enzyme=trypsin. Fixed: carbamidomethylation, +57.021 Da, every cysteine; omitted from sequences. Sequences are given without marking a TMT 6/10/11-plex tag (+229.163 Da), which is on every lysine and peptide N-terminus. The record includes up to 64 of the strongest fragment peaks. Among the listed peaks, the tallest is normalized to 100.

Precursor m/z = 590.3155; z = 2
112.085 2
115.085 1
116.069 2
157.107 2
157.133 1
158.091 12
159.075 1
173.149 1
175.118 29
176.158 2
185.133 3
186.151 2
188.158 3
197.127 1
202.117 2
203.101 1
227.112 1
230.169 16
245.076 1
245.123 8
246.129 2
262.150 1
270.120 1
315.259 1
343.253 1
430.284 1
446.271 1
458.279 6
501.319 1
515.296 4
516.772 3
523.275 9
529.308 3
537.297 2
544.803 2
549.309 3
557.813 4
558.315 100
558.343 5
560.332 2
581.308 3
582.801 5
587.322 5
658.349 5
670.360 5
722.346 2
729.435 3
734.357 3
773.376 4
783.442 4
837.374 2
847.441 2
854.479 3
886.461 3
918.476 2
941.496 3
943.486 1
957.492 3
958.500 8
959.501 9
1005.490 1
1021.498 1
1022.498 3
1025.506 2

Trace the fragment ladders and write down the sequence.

The precursor, m/z 590.3155 with charge state 2+, has neutral mass 1178.616 Da.

y series, read from the C-terminus, beginning at water plus a proton (19.018):
y1 175.118: +156.100 = R
y2 262.150: +87.032 = S
y4 446.271: +184.121 = a gap consistent with A + L/I
y6 722.346: +276.075 = a gap consistent with E + M(+15.99)
y7 837.374: +115.028 = D
Remaining mass between the last y ion and MH+: 342.25 = L/I with the terminal +229.16

b series read N-terminus first; origin at a proton (1.007):
b1 343.253: +342.246 = L/I with the terminal +229.16
b2 458.279: +115.026 = D
b3 587.322: +129.043 = E
b4 734.357: +147.035 = M(+15.99)
b5 847.441: +113.084 = L/I
b6 918.476: +71.035 = A
Last b -> MH+ - H2O (whole peptide): 243.14 = a gap consistent with R + S

Calculated mass 1178.617 Da; matched peptide LDEM(+15.99)LASR. Telling L from I takes more than these masses.

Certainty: high
Peak identities: 112.085: immonium R-NH3, 157.107: y1-H2O, 158.091: y1-NH3, 175.118: y1, 230.169: intact tag, 245.123: y2-NH3, 246.129: y2-NH3 isotope, 262.150: y2, 315.259: a1, 343.253: b1, 430.284: a2, 446.271: y4, 458.279: b2, 529.308: y5-CH4SO, 558.315: p-CH4SO^2+, 581.308: p-H2O^2+, 587.322: b3, 658.349: y6-CH4SO, 670.360: b4-CH4SO, 722.346: y6, 734.357: b4, 773.376: y7-CH4SO, 783.442: b5-CH4SO, 837.374: y7, 847.441: b5, 854.479: b6-CH4SO, 918.476: b6